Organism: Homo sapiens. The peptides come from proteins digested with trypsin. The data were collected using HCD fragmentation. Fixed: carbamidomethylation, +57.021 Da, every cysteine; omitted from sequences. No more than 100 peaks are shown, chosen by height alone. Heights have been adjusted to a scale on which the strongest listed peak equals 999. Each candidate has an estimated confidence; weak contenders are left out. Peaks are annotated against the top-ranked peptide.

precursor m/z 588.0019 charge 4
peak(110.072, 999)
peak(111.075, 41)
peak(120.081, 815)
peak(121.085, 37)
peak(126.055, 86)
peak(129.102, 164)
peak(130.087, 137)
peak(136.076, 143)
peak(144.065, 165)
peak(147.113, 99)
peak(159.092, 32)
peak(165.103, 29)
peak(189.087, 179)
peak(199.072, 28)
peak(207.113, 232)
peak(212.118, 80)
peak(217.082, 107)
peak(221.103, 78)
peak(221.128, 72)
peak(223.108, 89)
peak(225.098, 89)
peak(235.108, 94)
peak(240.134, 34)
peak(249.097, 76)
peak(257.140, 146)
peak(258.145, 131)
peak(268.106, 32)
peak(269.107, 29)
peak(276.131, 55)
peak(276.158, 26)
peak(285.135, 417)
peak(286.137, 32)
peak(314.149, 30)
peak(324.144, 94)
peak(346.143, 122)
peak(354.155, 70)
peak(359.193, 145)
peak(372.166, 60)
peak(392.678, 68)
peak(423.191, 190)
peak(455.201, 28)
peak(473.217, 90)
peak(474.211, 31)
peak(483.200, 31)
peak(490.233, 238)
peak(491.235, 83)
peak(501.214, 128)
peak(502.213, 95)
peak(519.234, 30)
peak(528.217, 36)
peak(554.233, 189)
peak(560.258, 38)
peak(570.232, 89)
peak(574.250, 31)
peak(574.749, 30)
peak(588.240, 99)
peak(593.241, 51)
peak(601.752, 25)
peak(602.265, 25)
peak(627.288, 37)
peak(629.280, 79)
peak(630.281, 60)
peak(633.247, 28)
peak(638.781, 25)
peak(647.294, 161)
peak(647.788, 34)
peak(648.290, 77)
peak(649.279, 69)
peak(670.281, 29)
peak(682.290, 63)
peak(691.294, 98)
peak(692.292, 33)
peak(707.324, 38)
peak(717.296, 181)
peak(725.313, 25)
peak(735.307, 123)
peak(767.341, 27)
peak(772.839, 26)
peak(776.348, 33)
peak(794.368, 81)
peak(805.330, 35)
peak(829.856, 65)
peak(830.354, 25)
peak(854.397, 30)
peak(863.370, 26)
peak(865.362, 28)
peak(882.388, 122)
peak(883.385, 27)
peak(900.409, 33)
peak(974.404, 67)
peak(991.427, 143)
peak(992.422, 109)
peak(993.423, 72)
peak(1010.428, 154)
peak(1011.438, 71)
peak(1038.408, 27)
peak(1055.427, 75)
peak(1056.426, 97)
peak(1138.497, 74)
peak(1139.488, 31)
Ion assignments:
imm H	110.072
imm H 13C	111.075
imm F	120.081
imm F 13C	121.085
y1-H2O	129.102
y1-NH3	130.087
imm Y	136.076
y1	147.113
a2	189.087
b2-H2O	199.072
SF-CO internal	207.113
b2	217.082
HS internal	225.098
SF internal	235.108
FH-CO internal	257.140
y2-H2O	258.145
HM internal	269.107
y2	276.158
FH internal	285.135
FH internal 13C	286.137
y5-CH4SO²⁺	314.149
y5²⁺	346.143
FHS-H2O internal	354.155
y3-CH4SO	359.193
FHS internal	372.166
y3	423.191
a4	473.217
b4-H2O	483.200
y4-CH4SO	490.233
y4-CH4SO 13C	491.235
b4	501.214
FHSF internal	519.234
y8²⁺	528.217
y4	554.233
FFQH internal	560.258
b5-H2O	570.232
b9²⁺	574.250
b9²⁺ 13C	574.749
y9-NH3²⁺	593.241
y9²⁺	601.752
y5-CH4SO	627.288
b10-H2O²⁺	638.781
y10²⁺	670.281
b11-H2O²⁺	682.290
y5	691.294
y5 13C	692.292
b6-H2O	717.296
y11-H2O²⁺	725.313
b6	735.307
b12²⁺	772.839
y6	805.330
b13²⁺	829.856
b13²⁺ 13C	830.354
b7	882.388
b7 13C	883.385
y8-CH4SO	991.427
y8-CH4SO 13C	992.422
y8-CH4SO 13C2	993.423
b8	1010.428
b8 13C	1011.438
y8-NH3	1038.408
y8	1055.427
y8 13C	1056.426
y9-CH4SO	1138.497
Assignment: DTFHSFFQHFSYNHMM[+15.9949]EK
How sure: moderate, 65%
Other possibilities: DTFHSFFQHFSYNHM[+15.9949]MEK (very low, 30%)
Protein's organism: Homo sapiens